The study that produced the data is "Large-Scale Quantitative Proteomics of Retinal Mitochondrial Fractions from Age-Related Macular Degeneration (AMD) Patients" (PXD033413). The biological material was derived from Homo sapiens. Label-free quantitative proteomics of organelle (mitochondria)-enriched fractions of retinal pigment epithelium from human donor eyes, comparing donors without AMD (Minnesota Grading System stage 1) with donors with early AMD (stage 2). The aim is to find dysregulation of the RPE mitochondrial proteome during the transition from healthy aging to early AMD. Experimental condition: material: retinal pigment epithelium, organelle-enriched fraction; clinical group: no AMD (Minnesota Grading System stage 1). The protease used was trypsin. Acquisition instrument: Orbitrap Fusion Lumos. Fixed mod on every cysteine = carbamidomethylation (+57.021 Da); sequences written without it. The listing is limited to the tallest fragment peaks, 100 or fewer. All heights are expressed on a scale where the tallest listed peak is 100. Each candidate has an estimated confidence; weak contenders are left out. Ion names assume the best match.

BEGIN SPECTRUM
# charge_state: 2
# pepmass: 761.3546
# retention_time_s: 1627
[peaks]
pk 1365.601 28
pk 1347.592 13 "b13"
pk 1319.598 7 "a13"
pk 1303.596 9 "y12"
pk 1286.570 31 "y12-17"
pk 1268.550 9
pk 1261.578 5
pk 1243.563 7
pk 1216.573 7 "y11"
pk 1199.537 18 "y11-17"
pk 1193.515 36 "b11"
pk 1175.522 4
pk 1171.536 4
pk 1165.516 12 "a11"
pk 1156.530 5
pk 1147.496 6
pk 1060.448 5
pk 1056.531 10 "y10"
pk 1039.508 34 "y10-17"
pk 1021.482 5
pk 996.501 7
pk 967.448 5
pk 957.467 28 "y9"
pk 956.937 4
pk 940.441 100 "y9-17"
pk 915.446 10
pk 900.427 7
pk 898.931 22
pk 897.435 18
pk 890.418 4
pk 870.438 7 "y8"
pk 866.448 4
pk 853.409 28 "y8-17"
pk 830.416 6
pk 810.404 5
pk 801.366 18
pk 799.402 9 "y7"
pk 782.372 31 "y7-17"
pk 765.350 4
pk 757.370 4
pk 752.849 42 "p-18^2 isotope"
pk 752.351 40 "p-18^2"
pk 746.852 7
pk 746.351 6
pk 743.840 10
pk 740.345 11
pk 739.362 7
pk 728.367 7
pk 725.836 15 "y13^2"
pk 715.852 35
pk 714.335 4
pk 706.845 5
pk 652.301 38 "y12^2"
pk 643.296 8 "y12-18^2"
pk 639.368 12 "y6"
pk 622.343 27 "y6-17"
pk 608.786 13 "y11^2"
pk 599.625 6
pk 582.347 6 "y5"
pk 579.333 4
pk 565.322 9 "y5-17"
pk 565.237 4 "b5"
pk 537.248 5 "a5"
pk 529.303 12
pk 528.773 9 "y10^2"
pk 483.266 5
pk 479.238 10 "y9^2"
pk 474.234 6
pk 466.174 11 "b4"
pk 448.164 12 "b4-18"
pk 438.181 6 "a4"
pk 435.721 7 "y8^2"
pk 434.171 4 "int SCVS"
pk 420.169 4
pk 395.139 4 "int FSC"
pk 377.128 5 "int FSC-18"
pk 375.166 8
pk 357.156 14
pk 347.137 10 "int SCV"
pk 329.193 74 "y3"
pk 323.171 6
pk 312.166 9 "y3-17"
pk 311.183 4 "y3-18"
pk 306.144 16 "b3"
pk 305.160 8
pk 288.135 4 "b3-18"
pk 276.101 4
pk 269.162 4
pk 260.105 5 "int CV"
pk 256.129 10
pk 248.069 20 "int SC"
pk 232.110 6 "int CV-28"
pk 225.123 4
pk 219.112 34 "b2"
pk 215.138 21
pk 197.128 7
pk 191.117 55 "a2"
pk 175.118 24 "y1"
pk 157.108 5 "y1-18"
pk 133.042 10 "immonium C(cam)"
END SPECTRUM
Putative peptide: AFSCVSACGPRPGR
Chance of being right: 99%
PTMs: only the fixed ones
Formula: C62H100N22O19S2
Intensity explained: 70%
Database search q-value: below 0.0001
Order not shown by the fragments: P10-R11, P12-G13